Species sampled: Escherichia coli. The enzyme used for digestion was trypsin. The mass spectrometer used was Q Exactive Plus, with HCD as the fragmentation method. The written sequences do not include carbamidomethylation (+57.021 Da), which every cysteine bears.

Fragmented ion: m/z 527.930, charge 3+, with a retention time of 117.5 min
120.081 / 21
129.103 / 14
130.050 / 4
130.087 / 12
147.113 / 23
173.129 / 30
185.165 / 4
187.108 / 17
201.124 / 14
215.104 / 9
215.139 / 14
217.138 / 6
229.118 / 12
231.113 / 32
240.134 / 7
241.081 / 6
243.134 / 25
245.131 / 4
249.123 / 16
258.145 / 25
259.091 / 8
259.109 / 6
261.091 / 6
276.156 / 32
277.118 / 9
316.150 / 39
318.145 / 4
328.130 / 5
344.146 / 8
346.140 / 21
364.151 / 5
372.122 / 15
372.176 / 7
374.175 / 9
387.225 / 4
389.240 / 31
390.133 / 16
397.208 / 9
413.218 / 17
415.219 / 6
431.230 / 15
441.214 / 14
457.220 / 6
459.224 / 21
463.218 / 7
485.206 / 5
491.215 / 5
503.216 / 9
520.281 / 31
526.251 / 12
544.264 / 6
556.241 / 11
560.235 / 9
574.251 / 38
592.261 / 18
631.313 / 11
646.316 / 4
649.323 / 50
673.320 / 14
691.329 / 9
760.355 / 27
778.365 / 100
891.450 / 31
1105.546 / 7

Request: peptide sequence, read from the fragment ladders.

In neutral form, the 3+ precursor at m/z 527.930 has a mass of 1580.768 Da.

y-ion series, C-terminus onward, starting at 19.018 (water plus a proton):
y1 147.113: +128.095 = K
y2 276.156: +129.043 = E
y3 389.240: +113.084 = L/I
y4 520.281: +131.041 = M
y5 649.323: +129.042 = E
y6 778.365: +129.042 = E
y7 891.450: +113.085 = L/I
y9 1105.546: +214.096 = a gap, perhaps D + V
Delta (MH+ - last y): 476.23 = unidentified residues

b ladder (N-terminus first), start = proton (1.007):
b2 277.118: +276.111 = a gap, perhaps E + F
b3 364.151: +87.033 = S
b5 592.261: +228.110 = a gap, perhaps D + L/I, or E + V, or M + P
b6 691.329: +99.068 = V

From b 364.151, y 1105.546 and the neutral mass: 113.09 = L/I
From b 592.261, y 1105.546 and the neutral mass: 115.02 = D

The steps fix <gap 276.111>SLDVLEEMLEK, where a mass stands for residues that they leave open. I and L are not distinguished.

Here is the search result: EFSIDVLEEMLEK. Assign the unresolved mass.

The gap of 276.111 is EF, calculated 276.111.
Calculated mass 1580.764 Da; observed 1580.768 Da.

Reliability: 99%
Marked peaks:
147.113,y1
276.156,y2
389.240,y3
520.281,y4
649.323,y5
778.365,y6
891.450,y7
1105.546,y9
277.118,b2
364.151,b3
592.261,b5
691.329,b6
129.103,y1-H2O
130.087,y1-NH3
258.145,y2-H2O
631.313,y5-H2O
760.355,y6-H2O
259.109,b2-H2O
346.140,b3-H2O
459.224,b4-H2O
574.251,b5-H2O
673.320,b6-H2O
249.123,a2
173.129,internal-SI-CO
187.108,internal-DV-CO
201.124,internal-SI
215.104,internal-DV
215.139,internal-LE-CO
217.138,internal-ML-CO
229.118,internal-ID
241.081,internal-EE-H2O
243.134,internal-LE
245.131,internal-ML
259.091,internal-EE
261.091,internal-EM
316.150,internal-SID
372.122,internal-EEM-H2O
372.176,internal-LEE
374.175,internal-EML
390.133,internal-EEM
415.219,internal-SIDV
463.218,internal-FSID
503.216,internal-LEEM
120.081,imm(F)